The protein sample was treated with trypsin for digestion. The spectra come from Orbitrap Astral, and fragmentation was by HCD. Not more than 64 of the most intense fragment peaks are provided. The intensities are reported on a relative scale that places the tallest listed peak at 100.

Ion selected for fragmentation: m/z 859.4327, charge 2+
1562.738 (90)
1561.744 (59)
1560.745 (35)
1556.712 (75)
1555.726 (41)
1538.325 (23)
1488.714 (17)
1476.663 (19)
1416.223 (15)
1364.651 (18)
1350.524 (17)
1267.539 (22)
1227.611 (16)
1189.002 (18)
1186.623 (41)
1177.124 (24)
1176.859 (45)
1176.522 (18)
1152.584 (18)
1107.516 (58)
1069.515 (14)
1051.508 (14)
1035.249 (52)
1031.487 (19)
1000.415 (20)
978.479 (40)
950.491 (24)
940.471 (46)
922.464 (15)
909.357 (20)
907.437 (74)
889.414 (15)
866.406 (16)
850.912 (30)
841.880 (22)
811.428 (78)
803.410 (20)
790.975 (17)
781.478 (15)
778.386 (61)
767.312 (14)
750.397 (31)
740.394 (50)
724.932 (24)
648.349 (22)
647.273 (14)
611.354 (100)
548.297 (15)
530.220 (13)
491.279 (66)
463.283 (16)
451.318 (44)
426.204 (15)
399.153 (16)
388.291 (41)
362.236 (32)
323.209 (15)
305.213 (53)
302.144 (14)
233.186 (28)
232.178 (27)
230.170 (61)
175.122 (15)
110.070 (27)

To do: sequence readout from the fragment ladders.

Precursor record: m/z 859.4327 | charge 2+ | neutral mass 1716.851 Da.

y fragments, read from the C-terminus, starting with one water and one proton (19.018):
y1 451.318: +432.300 = K(+304.21)
y2 611.354: +160.036 = C(+57.02)
y3 740.394: +129.040 = E
y4 811.428: +71.034 = A
y5 940.471: +129.043 = E
y6 1069.515: +129.044 = E
Beyond the last y ion, up to the whole peptide (MH+): 648.34 = an open gap

In the b series, reading runs from the N-terminus and begins at a proton (1.007):
b1 362.236: +361.229 = G with the terminal +304.21
b2 491.279: +129.043 = E
b3 548.297: +57.018 = G
b5 778.386: +230.089 = a gap (could be E + T, or M + V, in either order)
b6 907.437: +129.051 = E
b7 978.479: +71.042 = A
b8 1107.516: +129.037 = E
b9 1267.539: +160.023 = C(+57.02)
What remains between the final b ion and the whole peptide (MH+, less water)? 432.31 = K(+304.21)

Across the two ladders, b 548.297 to the complement of y 1069.515: 101.05 = T

Spectrum assigned to (+304.21)-GEGTEEAEC(+57.02)K(+304.21) (calc. 1716.849 Da).

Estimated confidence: very strong, 99%
Fragment annotation:
451.318 → y1 +K(+304.21)
611.354 → y2 +C(+57.02)
740.394 → y3 +E
811.428 → y4 +A
940.471 → y5 +E
1069.515 → y6 +E
362.236 → b1 +(+304.21)-G
491.279 → b2 +E
548.297 → b3 +G
778.386 → b5 +TE
907.437 → b6 +E
978.479 → b7 +A
1107.516 → b8 +E
1267.539 → b9 +C(+57.02)
922.464 → y5-H2O
1051.508 → y6-H2O
889.414 → b6-H2O
463.283 → a2
750.397 → a5
850.912 → p-NH3^2
305.213 → tag ion